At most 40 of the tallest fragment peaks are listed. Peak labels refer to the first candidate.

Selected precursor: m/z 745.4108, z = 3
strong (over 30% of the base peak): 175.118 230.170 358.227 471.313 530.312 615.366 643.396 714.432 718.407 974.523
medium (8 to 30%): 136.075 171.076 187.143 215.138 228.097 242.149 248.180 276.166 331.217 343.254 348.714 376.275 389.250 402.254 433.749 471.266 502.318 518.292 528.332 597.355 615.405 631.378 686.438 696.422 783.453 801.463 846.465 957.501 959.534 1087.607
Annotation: {"175.118": "y1 +R", "276.166": "y2 +T", "389.250": "y3 +L", "518.292": "y4 +E", "631.378": "y5 +L", "718.407": "y6 +S", "846.465": "y7 +Q", "974.523": "y8 +Q", "1087.607": "y9 +L", "358.227": "b1 +(+229.16)-Q", "471.313": "b2 +L", "528.332": "b3 +G", "615.366": "b4 +S", "714.432": "b5 +V", "801.463": "b6 +S", "959.534": "b8 +TG", "957.501": "y8-NH3", "597.355": "b4-H2O", "696.422": "b5-H2O", "783.453": "b6-H2O", "686.438": "a5", "187.143": "int. TL-CO", "215.138": "int. TL", "242.149": "int. LQ", "230.170": "cleaved tag"}
Best match: (+229.16)-QLGSVSTGSTLQQSLELTR, confident
Mods: a TMT 6/10/11-plex tag on the N-terminus
Intensity explained: 64%
Backbone bonds with an ion: 16 of 18
Organism: Mus musculus
Stretches of unproven order: T7-G8, S9-T10

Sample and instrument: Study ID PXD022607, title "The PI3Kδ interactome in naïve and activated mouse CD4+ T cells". Sample source (organism): Mus musculus. Sample conditions: material: CD4+ T cell blasts; extract: streptavidin affinity purification; mixed: p110δ-AviTag vs control pull-down, unstimulated vs TCR-stimulated. The digestion used trypsin. Data were collected with HCD fragmentation on Q Exactive Plus.